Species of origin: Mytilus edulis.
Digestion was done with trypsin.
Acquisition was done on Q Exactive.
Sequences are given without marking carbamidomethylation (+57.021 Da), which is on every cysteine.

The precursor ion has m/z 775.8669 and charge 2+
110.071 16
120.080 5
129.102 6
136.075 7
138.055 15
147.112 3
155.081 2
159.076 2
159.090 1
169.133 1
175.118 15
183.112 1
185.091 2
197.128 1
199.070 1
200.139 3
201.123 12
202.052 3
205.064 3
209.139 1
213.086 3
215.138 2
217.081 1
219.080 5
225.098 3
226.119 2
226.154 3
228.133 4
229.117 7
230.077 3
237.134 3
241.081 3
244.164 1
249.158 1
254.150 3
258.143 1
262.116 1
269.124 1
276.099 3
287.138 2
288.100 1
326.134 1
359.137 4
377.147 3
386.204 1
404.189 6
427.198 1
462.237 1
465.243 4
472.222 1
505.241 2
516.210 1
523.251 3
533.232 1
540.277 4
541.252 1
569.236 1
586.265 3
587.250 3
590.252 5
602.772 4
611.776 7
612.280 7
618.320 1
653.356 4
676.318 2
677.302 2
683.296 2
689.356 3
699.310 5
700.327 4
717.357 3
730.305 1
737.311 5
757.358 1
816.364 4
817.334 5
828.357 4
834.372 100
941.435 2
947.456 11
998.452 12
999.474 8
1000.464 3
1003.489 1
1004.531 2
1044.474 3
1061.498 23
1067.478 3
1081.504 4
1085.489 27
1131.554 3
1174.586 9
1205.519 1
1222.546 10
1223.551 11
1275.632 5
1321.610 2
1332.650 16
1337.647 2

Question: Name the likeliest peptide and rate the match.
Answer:
1) AM(+15.99)GTLNIPFGENDR (confidence 0.99)

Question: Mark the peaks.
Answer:
  834.372 y7
  1061.498 y9
  1332.650 y12
  175.118 y1
  947.456 y8
  1174.586 y10
  404.189 y3
  120.080 imm(F)
  219.080 b2
  590.252 y5
  1275.632 y11
  359.137 b4-18
  653.356 b7-64
  540.277 b6-64
  228.133 LN internal
  816.364 y7-18
  700.327 b7-17
  587.250 b6-17
  717.357 b7
  377.147 b4
  200.139 LN-28 internal
  276.099 b3
  1044.474 y9-17
  586.265 b6-18
  230.077 ND internal
  205.064 M(+15.99)G internal
  215.138 TL internal
  159.076 GT internal
  155.081 b2-64
  472.222 b5-18
  386.204 GTLN internal
  197.128 TL-18 internal
  533.232 y4

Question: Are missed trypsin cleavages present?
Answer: None.

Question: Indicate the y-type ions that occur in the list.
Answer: y1, y3, y4, y5, y7, y8, y9, y10, y11 and y12.

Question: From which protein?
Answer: GNAO (MEDL_18185, A0A8S3RAD4), residues 87 to 100.